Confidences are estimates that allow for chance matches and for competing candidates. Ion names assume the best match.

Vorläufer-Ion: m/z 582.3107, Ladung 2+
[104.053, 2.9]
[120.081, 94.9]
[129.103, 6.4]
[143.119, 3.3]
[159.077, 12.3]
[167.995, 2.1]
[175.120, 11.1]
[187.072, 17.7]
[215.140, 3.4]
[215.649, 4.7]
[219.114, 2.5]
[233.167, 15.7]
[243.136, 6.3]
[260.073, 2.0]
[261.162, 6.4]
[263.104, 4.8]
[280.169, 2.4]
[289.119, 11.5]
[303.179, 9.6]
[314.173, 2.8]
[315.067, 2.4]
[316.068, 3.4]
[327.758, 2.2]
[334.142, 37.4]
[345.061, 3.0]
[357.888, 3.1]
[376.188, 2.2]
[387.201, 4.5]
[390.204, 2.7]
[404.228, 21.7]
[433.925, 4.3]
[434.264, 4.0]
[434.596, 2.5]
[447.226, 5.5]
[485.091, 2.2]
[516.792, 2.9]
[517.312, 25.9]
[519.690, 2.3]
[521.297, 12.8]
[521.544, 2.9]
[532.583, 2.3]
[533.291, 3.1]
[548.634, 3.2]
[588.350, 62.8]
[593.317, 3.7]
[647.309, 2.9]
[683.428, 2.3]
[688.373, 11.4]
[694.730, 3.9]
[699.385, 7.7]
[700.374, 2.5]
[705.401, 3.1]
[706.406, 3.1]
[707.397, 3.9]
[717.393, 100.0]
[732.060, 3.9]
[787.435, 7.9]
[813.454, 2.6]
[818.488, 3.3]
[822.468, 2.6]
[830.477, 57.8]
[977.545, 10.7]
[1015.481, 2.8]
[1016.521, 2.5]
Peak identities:
m/z 175.12: y1
m/z 303.18: y3
m/z 404.23: y4
m/z 517.31: y5
m/z 588.35: y6
m/z 717.39: y7
m/z 830.48: y8
m/z 977.55: y9
m/z 187.07: b2
m/z 334.14: b3
m/z 447.23: b4
m/z 647.31: b6
m/z 387.20: y4-NH3
m/z 699.39: y7-H2O
m/z 813.45: y8-NH3
m/z 159.08: a2
m/z 215.14: internal IT
m/z 219.11: internal AF
m/z 233.17: internal FL-CO
m/z 243.14: internal LE
m/z 261.16: internal FL
m/z 314.17: internal LEA
m/z 390.20: internal FLE
m/z 120.08: F immonium
Peptide matches:
1) DAFLEAITGAR | high
Modified residues: none
Precursor mass error: +7.4 ppm
Share of listed intensity explained: 77%
Backbone bonds with an ion: 8 of 10
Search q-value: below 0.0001
Source protein: ADP-L-glycero-D-manno-heptose-6-epimerase (rfaD, A0A4P6HLI4)
Observed mass: 1162.607 Da
Residues whose order the peaks leave open: D1-A2, G9-A10

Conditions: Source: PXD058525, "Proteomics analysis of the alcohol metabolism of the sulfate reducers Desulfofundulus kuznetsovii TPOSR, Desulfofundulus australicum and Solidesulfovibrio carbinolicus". Sample details: material: cells; genotype: wild type; treatment: electron donor: methanol; dose: 20 mM; medium: sulfate basal medium with cobalt and vitamin B12; time: mid-exponential phase. The digesting enzyme was trypsin. MS/MS on Orbitrap Exploris 480, fragmentation by HCD.